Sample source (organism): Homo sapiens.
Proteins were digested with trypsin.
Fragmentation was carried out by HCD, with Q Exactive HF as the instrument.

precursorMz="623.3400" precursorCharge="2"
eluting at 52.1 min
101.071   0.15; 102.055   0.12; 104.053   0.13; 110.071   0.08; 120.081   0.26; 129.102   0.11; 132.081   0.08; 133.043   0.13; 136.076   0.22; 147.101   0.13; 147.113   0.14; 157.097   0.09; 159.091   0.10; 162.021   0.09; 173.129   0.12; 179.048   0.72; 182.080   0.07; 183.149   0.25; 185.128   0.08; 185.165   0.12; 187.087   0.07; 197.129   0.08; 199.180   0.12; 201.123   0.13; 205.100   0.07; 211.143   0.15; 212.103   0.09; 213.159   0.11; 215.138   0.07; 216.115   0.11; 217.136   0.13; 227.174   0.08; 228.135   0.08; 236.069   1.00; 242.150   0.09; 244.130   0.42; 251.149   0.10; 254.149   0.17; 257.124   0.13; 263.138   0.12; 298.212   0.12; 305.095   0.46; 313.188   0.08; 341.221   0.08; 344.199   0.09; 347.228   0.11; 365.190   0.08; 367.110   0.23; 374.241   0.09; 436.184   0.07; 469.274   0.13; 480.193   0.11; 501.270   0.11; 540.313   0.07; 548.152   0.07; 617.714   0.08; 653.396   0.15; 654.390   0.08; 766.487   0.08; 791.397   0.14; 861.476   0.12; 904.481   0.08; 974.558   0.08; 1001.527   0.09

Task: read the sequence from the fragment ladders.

The precursor ion (m/z 623.3400, charge 2+) has a neutral mass of 1244.665 Da.

y ions, from the C-terminus, starting at water plus a proton (19.018):
y1 179.048: +160.030 = C(+57.02)
y2 236.069: +57.021 = G
y3 367.110: +131.041 = M
y4 480.193: +113.083 = L/I
Between the last y ion and the whole peptide (MH+): 765.48 = an unresolved gap

With a proton (1.007) as the starting point, the b ladder from the N-terminus reads:
b2 213.159: +212.152 = a mass that would fit L/I + V
b3 341.221: +128.062 = Q
b4 469.274: +128.053 = Q
b6 653.396: +184.122 = a mass that would fit A + L/I
b7 766.487: +113.091 = L/I

From these steps alone: (212.152 Da)QQ(184.122 Da)LLMGC[+57.0215]. Any L could be I.

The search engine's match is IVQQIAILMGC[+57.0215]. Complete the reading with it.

IV accounts for the 212.152 gap (calc. 212.152).
IA accounts for the 184.122 gap (calc. 184.121).
The whole peptide comes to 1244.662 Da, against 1244.665 measured.

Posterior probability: 99%
Assignments: 236.069 -> y2 | 179.048 -> y1 | 367.110 -> y3 | 101.071 -> imm Q | 653.396 -> b6 | 104.053 -> imm M | 133.043 -> imm C(cam) | 469.274 -> b4 | 298.212 -> IAI internal | 185.165 -> a2 | 480.193 -> y4 | 213.159 -> b2 | 766.487 -> b7 | 341.221 -> b3 | 313.188 -> QIA internal